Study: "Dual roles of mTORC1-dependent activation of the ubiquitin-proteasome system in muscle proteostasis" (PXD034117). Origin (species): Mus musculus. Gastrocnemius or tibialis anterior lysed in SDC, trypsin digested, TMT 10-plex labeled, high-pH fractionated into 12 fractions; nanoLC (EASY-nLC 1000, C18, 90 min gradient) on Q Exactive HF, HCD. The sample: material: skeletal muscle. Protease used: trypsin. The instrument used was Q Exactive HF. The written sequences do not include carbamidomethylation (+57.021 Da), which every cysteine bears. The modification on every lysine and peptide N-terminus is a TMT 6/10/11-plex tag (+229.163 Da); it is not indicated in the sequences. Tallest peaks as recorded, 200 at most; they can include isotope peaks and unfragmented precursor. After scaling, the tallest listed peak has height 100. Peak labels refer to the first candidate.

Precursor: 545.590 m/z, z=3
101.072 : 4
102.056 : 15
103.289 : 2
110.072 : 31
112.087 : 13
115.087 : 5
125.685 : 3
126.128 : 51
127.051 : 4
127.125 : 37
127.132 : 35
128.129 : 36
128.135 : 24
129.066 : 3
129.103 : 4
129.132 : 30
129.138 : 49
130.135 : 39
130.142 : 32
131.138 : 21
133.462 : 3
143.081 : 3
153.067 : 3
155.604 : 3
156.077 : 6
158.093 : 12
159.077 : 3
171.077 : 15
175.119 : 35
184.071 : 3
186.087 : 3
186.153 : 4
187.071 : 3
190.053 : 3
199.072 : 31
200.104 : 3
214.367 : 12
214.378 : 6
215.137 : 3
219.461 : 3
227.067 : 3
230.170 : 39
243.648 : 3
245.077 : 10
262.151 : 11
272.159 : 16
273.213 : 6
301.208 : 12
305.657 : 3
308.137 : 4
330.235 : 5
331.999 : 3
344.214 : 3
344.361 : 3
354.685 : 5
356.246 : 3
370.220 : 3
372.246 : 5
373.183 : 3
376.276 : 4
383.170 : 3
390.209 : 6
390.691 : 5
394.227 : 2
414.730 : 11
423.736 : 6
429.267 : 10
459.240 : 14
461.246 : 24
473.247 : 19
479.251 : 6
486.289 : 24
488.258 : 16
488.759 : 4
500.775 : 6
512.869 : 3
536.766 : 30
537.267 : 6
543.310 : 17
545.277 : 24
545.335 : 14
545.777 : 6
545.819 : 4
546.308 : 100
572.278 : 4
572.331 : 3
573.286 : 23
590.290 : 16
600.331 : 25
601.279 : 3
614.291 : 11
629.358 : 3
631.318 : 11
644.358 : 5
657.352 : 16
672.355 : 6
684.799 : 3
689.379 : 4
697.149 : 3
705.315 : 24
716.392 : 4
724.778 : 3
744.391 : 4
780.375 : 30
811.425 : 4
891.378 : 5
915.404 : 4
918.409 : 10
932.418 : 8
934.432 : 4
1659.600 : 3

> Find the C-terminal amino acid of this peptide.
R, that is, arginine.

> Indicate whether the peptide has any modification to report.
No modifications to list.

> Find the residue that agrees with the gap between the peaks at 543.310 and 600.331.
Gap of 57.021 observed, consistent with residue mass 57.021 for glycine (G).

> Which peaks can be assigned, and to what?
175.12,y1
262.15,y2
390.21,y3
461.25,y4
590.29,y5
705.32,y6
891.38,y8
301.21,b1
372.25,b2
429.27,b3
486.29,b4
543.31,b5
600.33,b6
657.35,b7
744.39,b8
158.09,y1-NH3
373.18,y3-NH3
572.28,y5-H2O
273.21,a1
629.36,a7
716.39,a8
186.09,internal AGG
101.07,immonium Q
102.06,immonium E
112.09,immonium R-NH3
230.17,tag ion
126.13,reporter ion
127.13,reporter ion
127.13,reporter ion
128.13,reporter ion
128.14,reporter ion
129.13,reporter ion
129.14,reporter ion
130.14,reporter ion
130.14,reporter ion
131.14,reporter ion

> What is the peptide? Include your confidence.
AAGGGGGSGEDEAQSR - 90%

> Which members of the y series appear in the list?
y1, y2, y3, y4, y5, y6 and y8.

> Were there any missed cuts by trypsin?
Zero.